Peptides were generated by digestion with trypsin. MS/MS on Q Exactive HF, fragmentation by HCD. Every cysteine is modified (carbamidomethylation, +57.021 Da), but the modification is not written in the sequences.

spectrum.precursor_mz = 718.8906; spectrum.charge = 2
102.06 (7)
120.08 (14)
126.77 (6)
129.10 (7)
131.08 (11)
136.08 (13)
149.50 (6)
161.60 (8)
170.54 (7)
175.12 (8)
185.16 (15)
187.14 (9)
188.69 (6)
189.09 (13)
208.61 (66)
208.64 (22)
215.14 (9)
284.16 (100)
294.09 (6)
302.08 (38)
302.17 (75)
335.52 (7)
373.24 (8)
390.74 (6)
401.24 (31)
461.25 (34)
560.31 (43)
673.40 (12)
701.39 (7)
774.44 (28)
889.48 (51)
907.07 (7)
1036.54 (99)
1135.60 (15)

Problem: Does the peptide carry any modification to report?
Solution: No.

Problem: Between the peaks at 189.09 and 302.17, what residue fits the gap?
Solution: Here the gap is 113.08, a match for leucine or isoleucine (L/I) with its residue mass of 113.08.

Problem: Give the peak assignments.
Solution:
175.12  y(1) +R
461.25  y(4) +AQS
560.31  y(5) +V
673.40  y(6) +L
774.44  y(7) +T
889.48  y(8) +D
1036.54  y(9) +F
1135.60  y(10) +V
189.09  b(2) +ST
302.17  b(3) +L
401.24  b(4) +V
284.16  b(3)-H2O
373.24  a(4)
187.14  internal-TL-CO
215.14  internal-TL
120.08  F immonium

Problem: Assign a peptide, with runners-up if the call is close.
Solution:
* STLVFDTLVAQSR (confidence 0.99)

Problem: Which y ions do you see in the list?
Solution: y1, y4, y5, y6, y7, y8, y9 and y10.

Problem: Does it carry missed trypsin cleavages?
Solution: None present.

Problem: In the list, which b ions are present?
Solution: b2, b3 and b4.

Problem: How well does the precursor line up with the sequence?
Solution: The expected m/z is 718.8908, making the error -0.3 ppm.